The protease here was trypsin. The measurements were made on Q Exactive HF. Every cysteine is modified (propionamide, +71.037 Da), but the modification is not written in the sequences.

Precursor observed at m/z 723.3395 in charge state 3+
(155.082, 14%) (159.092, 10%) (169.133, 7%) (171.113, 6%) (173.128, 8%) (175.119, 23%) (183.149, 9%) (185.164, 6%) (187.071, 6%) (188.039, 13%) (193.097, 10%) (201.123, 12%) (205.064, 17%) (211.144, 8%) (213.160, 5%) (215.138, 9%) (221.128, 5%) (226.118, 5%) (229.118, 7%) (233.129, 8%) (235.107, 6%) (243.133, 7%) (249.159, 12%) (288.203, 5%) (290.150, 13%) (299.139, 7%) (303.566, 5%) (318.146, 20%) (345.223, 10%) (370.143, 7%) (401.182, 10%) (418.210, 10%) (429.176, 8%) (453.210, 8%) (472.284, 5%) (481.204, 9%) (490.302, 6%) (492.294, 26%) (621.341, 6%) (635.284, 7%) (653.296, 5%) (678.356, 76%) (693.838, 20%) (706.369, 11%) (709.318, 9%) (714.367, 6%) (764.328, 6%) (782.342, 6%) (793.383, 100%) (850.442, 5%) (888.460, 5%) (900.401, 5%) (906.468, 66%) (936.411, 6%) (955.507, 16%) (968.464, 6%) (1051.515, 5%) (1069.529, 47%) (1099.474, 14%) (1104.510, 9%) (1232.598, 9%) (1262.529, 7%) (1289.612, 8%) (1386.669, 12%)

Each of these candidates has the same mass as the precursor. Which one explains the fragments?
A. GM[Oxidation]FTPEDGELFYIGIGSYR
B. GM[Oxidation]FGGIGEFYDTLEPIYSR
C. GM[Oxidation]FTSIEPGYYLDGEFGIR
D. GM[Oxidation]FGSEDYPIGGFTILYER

GM[Oxidation]FTSIEPGYYLDGEFGIR, labeled C. Matching b and y ions: 2 for A, 2 for B, 19 for C and 2 for D.

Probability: 99%
Fragment assignments:
y1 175.119
y2 288.203
y3 345.223
y4 492.294
y5 621.341
y6 678.356
y7 793.383
y8 906.468
y9 1069.529
y10 1232.598
y11 1289.612
y12 1386.669
y12(2+) 693.838
b2 205.064
b6 653.296
b7 782.342
b9 936.411
b10 1099.474
b11 1262.529
y8-H2O 888.460
y9-H2O 1051.515
b6-H2O 635.284
b7-H2O 764.328
internal PG 155.082
internal GI 171.113
internal SI-CO 173.128
internal GE 187.071
internal SI 201.123
internal IE-CO 215.138
internal LD 229.118
internal IE 243.133
internal PGY 318.146
internal PGYY 481.204
internal PGYYLD 709.318